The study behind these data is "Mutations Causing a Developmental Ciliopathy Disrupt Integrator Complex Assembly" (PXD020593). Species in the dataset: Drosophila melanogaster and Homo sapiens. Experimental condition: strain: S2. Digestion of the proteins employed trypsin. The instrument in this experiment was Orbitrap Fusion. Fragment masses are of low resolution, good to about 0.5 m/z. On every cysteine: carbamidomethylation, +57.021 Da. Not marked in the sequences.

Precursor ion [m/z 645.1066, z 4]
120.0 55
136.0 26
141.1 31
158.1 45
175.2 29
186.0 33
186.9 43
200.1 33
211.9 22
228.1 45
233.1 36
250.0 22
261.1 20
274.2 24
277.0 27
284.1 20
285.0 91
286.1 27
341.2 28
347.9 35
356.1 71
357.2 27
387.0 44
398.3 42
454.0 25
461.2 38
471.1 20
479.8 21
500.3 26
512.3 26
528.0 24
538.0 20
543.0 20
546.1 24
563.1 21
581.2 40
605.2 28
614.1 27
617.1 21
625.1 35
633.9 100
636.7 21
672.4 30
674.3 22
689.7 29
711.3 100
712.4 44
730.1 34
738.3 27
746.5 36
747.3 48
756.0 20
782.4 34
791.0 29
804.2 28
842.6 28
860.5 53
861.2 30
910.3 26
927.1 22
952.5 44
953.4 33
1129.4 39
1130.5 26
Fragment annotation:
| m/z | ion |
|---|---|
| 274.2 | y2 +VR |
| 387.0 | y3 +L |
| 500.3 | y4 +L |
| 711.3 | y6 +PN |
| 356.1 | y6^2+ |
| 1129.4 | y10 |
| 633.9 | y11^2+ +H |
| 747.3 | y13^2+ +II |
| 860.5 | y15^2+ +NL |
| 952.5 | y17^2+ +AI |
| 186.0 | b2 +NA |
| 285.0 | b3 +V |
| 674.3 | b6 +LFE |
| 910.3 | y8-NH3 |
| 120.0 | imm(F) |
| 712.4 | y6 iso1 |
| 1130.5 | y10 iso1 |
Match: NAVLFEAINLIIHSDSEPNLLVR
Confidence in the match: high
Runners-up: none in contention
Molecular formula: C116H189N31O35; Error: +0.4 ppm; Share of listed intensity explained: 39%; Bonds covered: 11 of 22; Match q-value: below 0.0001